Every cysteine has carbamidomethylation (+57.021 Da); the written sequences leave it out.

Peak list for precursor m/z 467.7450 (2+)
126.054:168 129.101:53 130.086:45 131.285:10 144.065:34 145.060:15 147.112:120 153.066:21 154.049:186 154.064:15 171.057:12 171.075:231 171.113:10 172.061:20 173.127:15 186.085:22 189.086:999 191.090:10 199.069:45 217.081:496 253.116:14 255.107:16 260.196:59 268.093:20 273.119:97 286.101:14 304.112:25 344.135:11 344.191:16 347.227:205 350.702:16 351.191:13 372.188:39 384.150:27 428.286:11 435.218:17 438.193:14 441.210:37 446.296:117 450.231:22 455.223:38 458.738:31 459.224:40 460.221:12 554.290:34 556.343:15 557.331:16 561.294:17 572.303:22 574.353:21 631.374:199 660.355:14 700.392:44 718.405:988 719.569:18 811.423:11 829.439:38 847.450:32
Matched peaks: 129.101: y1-H2O | 130.086: y1-NH3 | 145.060: internal SG | 147.112: y1 | 186.085: internal GQ | 189.086: a2 | 199.069: b2-H2O | 217.081: b2 | 255.107: internal SGQ-H2O | 260.196: y2 | 273.119: internal SGQ | 286.101: b3-H2O | 304.112: b3 | 347.227: y3 | 350.702: y7-H2O 2+ | 351.191: y7-NH3 2+ | 372.188: internal SGQV | 428.286: y4-H2O | 446.296: y4 | 458.738: prec-H2O 2+ | 556.343: y5-H2O | 557.331: y5-NH3 | 574.353: y5 | 631.374: y6 | 700.392: y7-H2O | 718.405: y7 | 829.439: y8-H2O | 847.450: y8
Candidates:
* SESGQVSLK (99%)
PTMs: none | Chemical formula: C38H67N11O16 | Theoretical neutral mass: 933.4767 Da | Precursor mass error: -1.4 ppm | Intensity explained: 77% | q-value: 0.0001 | Measured neutral mass: 933.475 Da

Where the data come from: Biological source: Caenorhabditis elegans. Conditions of this sample: material: embryos; treatment: heat stress (26 °C); extract: GFP-Trap immunoprecipitation. The sample was digested using trypsin. Acquisition: HCD on Orbitrap Exploris 480.